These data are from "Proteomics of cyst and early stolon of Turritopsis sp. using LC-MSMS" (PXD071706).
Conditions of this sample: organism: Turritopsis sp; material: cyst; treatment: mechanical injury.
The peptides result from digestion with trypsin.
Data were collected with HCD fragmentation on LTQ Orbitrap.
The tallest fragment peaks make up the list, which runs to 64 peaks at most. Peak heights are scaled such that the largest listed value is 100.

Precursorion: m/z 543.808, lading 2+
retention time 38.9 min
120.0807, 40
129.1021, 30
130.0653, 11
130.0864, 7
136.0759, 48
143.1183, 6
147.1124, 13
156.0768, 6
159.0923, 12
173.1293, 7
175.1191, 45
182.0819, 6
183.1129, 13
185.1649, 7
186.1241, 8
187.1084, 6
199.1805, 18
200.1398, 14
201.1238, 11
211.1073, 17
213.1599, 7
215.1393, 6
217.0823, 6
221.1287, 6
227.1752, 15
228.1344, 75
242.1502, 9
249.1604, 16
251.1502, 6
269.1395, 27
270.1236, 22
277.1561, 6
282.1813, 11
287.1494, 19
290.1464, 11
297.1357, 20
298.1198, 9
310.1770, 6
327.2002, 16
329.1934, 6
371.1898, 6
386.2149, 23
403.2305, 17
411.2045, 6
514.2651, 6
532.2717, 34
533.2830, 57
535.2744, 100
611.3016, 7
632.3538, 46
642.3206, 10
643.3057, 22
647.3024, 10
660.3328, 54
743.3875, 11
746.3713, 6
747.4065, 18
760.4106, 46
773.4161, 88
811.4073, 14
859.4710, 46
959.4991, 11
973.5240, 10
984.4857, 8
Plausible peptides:
1) INVQVFGPGR (confidence 0.99)
Modifications: none
Chemical formula: C49H79N15O13
Monoisotopic mass: 1085.5982 Da
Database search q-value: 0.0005
Interpreted peaks: 120.08 [Imm-F], 175.12 [y(1)], 200.14 [a(2)], 211.11 [b(2)-NH3], 228.13 [b(2)], 310.18 [b(3)-NH3], 327.20 [b(3)], 329.19 [y(3)], 386.21 [y(4)], 533.28 [y(5)], 632.35 [y(6)], 743.39 [y(7)-NH3], 760.41 [y(7)], 859.47 [y(8)], 973.52 [y(9)]